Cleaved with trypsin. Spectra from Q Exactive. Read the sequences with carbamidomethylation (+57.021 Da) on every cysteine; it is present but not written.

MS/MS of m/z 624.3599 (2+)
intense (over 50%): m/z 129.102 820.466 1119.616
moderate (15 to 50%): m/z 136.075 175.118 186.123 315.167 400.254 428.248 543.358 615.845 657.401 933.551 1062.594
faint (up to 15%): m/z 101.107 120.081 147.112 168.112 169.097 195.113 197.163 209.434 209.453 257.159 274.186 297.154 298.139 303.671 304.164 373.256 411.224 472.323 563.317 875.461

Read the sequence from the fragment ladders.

The neutral mass calculated from the precursor m/z 624.3599 and charge 2+ is 1246.705 Da.

y fragments, read from the C-terminus, starting with one water and one proton (19.018):
y1 175.118: +156.100 = R
y2 274.186: +99.068 = V
y3 373.256: +99.070 = V
y4 472.323: +99.067 = V
y5 543.358: +71.035 = A
y6 657.401: +114.043 = N
y7 820.466: +163.065 = Y
y8 933.551: +113.085 = L/I
y9 1062.594: +129.043 = E
y10 1119.616: +57.022 = G
Remaining mass between the last y ion and MH+: 128.10 = K

From the N-terminus, the b series, with one proton (1.007) as its origin:
b2 186.123: +185.116 = a gap, perhaps G + K
b3 315.167: +129.044 = E
b4 428.248: +113.081 = L/I
b(n) 875.461: +447.213 = a gap of unknown composition
Last b -> MH+ - H2O (whole peptide): 354.24 = a gap of unknown composition

matched_peptide = KGEIYNAVVVR; calculated_mass = 1246.703 Da. The steps do not tell L from I, so the letters chosen there are not shown by the ladders.

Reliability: 99%
Marked peaks: y7 at 820.47 | y10 at 1119.62 | y6 at 657.40 | y1 at 175.12 | y8 at 933.55 | a4 at 400.25 | y9 at 1062.59 | precursor-NH3++ at 615.85 | b3 at 315.17 | Imm-Y at 136.08 | y5 at 543.36 | b4 at 428.25 | b2 at 186.12 | a1 at 101.11 | y4 at 472.32 | b3-NH3 at 298.14 | y3 at 373.26 | y2 at 274.19 | b8 at 875.46 | b3-H2O at 297.15 | b4-NH3 at 411.22 | y2-NH3 at 257.16 | b2-NH3 at 169.10 | b2-H2O at 168.11